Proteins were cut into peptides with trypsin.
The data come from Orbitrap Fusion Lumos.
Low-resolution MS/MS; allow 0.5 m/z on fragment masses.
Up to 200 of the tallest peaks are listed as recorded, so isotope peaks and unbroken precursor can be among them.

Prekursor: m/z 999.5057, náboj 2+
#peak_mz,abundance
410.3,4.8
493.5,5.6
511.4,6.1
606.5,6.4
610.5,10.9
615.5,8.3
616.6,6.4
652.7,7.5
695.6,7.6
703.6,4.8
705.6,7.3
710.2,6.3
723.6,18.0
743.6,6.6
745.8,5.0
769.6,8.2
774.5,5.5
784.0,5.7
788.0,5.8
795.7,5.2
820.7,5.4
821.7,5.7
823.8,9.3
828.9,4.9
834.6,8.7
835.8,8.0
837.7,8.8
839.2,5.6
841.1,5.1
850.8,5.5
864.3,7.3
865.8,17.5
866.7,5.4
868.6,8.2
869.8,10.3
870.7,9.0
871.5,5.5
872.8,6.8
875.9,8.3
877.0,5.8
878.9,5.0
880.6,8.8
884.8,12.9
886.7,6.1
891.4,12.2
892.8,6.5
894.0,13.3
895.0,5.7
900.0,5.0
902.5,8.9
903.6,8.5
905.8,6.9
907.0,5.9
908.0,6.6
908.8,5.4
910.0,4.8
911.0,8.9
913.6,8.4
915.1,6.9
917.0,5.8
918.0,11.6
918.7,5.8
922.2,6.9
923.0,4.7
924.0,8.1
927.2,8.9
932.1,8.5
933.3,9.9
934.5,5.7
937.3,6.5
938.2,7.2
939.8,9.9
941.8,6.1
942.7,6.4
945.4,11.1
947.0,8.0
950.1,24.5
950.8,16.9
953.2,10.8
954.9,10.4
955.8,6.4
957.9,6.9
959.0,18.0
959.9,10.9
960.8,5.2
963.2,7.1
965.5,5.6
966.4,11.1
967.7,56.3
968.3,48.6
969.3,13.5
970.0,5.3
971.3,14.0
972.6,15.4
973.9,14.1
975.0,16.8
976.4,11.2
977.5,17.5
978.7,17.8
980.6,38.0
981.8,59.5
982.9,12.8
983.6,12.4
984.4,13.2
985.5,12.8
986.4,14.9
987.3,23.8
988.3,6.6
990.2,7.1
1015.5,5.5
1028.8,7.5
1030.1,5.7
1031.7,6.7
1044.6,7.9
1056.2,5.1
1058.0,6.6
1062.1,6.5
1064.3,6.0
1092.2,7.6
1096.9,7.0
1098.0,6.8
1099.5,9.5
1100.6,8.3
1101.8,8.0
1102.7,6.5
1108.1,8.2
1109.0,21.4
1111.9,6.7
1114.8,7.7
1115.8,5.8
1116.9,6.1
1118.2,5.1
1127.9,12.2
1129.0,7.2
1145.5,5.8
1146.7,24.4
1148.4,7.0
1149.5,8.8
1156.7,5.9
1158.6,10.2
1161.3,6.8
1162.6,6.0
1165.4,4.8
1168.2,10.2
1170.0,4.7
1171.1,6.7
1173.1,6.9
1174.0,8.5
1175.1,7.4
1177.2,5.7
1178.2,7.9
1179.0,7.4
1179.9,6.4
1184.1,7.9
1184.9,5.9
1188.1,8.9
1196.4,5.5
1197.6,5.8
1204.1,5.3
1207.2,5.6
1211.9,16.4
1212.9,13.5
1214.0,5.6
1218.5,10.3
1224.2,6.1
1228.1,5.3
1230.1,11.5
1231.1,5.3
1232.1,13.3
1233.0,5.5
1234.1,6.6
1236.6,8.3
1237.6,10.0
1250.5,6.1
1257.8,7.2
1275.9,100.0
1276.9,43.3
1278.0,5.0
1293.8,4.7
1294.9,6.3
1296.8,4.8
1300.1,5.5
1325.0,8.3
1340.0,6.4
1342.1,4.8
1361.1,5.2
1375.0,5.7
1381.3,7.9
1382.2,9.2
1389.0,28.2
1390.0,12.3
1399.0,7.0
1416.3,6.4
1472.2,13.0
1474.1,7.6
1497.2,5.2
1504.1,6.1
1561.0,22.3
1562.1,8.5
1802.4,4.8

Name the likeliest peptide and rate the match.
- VPAGLGDLPFFDLM[Oxidation]SFAGK (0.99)

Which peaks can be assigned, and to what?
y11 (1275.9) | b10 (967.7) | y11 isotope (1276.9) | y12 (1389.0) | y14 (1561.0) | b8 (723.6) | b12-H2O (1211.9) | b12-H2O isotope (1212.9) | y8 (884.8) | y12 isotope (1390.0) | b7 (610.5) | y15++ (837.7) | y14 isotope (1562.1) | b13-H2O (1325.0) | y7 (769.6) | b11 (1114.8) | b8-H2O (705.6) | y11-H2O (1257.8) | y9 (1031.7) | b11 isotope (1115.8) | b9 (820.7)

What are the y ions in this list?
y7, y8, y9, y11, y12, y14 and y15.